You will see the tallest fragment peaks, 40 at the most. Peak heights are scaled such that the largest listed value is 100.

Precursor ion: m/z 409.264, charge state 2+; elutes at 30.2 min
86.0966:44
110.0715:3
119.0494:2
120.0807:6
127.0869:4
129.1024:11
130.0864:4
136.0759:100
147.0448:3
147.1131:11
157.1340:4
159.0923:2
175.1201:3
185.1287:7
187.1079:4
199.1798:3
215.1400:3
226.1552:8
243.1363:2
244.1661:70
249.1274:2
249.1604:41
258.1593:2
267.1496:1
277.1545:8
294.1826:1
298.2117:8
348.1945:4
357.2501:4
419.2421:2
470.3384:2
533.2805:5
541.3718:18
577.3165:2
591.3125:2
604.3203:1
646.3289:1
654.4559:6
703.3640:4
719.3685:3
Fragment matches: 147.11 (y1+), 244.17 (y2+), 357.25 (y3+), 470.34 (y4+), 541.37 (y5+), 654.46 (y6+), 277.15 (b2+), 348.19 (b3+), 129.10 (y1-H2O+), 130.09 (y1-NH3+), 226.16 (y2-H2O+), 249.16 (a2+), 157.13 (int. LA-CO), 185.13 (int. LA), 298.21 (int. LAL), 86.10 (imm. L/I), 136.08 (imm. Y)
Proposed peptides:
- YLALIPK, 0.99
Chemical formula: C41H68N8O9
Intensity explained: 85%
Bonds covered: 6 of 6
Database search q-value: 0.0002
Neutral mass: 816.513 Da

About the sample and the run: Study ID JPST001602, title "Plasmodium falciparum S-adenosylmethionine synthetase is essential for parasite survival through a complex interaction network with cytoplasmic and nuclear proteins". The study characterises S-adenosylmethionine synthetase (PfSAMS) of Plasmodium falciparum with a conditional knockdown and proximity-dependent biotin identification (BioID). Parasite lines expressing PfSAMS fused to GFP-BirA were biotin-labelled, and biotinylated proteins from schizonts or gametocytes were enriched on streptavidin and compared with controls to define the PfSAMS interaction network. Sample conditions: organism: Plasmodium falciparum; strain: NF54; extract: streptavidin pull-down of biotinylated proteins; method: nanoLC-MS/MS Orbitrap Exploris 480 DDA positive mode. enzyme=trypsin. Fragmentation mode: HCD.